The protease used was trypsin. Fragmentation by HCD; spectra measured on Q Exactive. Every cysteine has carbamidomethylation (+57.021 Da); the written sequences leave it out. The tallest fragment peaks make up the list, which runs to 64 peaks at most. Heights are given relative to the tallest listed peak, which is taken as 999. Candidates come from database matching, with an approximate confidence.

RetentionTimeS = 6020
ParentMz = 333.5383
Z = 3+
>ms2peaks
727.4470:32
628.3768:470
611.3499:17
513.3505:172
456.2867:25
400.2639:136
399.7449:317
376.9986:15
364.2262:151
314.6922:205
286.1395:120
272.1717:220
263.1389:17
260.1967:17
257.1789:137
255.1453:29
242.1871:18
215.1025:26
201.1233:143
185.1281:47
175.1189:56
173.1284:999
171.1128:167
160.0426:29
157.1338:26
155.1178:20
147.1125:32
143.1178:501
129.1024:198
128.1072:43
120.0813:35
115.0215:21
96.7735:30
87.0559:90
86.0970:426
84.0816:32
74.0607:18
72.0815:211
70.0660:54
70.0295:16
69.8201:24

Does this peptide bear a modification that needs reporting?
The answer is no.

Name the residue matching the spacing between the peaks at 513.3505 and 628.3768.
Here the gap is 115.0263, a match for aspartate (D) with its residue mass of 115.0269.

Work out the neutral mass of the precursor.
Computed: 997.593 Da. Method: (m/z − 1.00728) × 3.

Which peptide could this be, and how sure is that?
AVLSDLRPK [95%]

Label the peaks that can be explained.
70.0660 imm(P)
72.0815 imm(V)
74.0607 y1^2
84.0816 imm(K-17)
86.0970 imm(L/I)
129.1024 y1-18
143.1178 a2
147.1125 y1
171.1128 b2
173.1284 internal-LS-28
201.1233 internal-LS
257.1789 y4^2
314.6922 y5^2
400.2639 y3
513.3505 y4
611.3499 y5-17
628.3768 y5

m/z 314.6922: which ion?
The annotation at m/z 314.6922 is y5^2, which stands for the last 5 residues (DLRPK), charge 2+.

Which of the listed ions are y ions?
y1, y3, y4 and y5.

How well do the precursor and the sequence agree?
With a calculated m/z of 333.5380, the error comes to +1.0 ppm.